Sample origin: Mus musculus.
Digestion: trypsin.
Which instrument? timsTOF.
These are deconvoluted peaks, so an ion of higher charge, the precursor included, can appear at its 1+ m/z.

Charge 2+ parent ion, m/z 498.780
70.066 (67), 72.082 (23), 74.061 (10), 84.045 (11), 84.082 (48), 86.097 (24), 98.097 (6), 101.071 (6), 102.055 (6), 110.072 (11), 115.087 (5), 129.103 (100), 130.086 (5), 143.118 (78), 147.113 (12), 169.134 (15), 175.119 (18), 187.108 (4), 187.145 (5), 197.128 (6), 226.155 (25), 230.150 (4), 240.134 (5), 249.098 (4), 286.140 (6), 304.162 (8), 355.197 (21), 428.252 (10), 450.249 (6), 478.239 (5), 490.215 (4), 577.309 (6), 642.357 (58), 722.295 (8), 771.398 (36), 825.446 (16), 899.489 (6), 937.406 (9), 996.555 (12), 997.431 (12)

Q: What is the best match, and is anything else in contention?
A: PKEPEQLR (prob. 90%)

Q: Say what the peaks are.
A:
- 175.119: y1 +R
- 642.357: y5
- 771.398: y6 +E
- 899.489: y7 +K
- 450.249: y7++
- 226.155: b2 +PK
- 355.197: b3 +E
- 70.066: immonium P
- 84.045: immonium E-H2O
- 84.082: immonium K-NH3
- 86.097: immonium L/I
- 101.071: immonium Q
- 102.055: immonium E

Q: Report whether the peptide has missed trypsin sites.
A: Missed after K2; count 1.